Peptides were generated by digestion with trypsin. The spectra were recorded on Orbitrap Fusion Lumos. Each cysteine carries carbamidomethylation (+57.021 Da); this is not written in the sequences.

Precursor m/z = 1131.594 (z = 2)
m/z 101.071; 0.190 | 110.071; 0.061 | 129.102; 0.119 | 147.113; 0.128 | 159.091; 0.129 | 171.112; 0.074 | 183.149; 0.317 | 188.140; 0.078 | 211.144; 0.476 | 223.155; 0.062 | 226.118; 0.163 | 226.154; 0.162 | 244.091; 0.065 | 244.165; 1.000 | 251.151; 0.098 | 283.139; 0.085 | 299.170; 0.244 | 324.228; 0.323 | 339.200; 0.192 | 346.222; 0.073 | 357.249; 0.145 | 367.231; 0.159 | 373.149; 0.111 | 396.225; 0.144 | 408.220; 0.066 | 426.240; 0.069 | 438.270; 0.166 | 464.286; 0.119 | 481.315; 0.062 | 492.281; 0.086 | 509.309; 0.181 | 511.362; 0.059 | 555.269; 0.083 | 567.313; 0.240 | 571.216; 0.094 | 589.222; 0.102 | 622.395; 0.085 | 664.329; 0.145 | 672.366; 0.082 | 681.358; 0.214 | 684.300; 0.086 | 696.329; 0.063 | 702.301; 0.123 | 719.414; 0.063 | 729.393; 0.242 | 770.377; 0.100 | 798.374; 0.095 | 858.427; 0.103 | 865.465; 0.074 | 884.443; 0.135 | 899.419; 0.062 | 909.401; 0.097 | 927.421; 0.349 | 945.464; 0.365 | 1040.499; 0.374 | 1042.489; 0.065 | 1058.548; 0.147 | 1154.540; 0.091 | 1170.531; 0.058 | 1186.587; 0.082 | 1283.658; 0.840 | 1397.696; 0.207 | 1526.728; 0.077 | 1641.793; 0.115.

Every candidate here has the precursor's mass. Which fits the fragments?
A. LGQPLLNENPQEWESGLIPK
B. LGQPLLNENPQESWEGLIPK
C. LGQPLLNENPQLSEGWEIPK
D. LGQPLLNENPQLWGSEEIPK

Candidate C: LGQPLLNENPQLSEGWEIPK. Matching b and y ions: 14 for A, 14 for B, 18 for C and 15 for D.

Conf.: 99%
Assignments:
244.165 → y2
1283.658 → y11
211.144 → int. PL
945.464 → y8
324.228 → int. PLL
183.149 → int. PL-CO
299.170 → b3
729.393 → y6
567.313 → int. PLLNE
681.358 → int. PLLNEN
1397.696 → y12
339.200 → int. QPL
101.071 → immonium Q
509.309 → b5
438.270 → int. PLLN
226.118 → int. QP
226.154 → y2-H2O
1058.548 → y9
357.249 → y3
396.225 → b4
159.091 → immonium W
147.113 → y1
129.102 → y1-H2O
373.149 → int. EGW
858.427 → y7
492.281 → b5-NH3
283.139 → int. GQP
622.395 → b6
1186.587 → y10
672.366 → y5
1526.728 → y13
171.112 → b2
865.465 → b8
244.091 → int. NE
719.414 → b7-NH3
481.315 → a5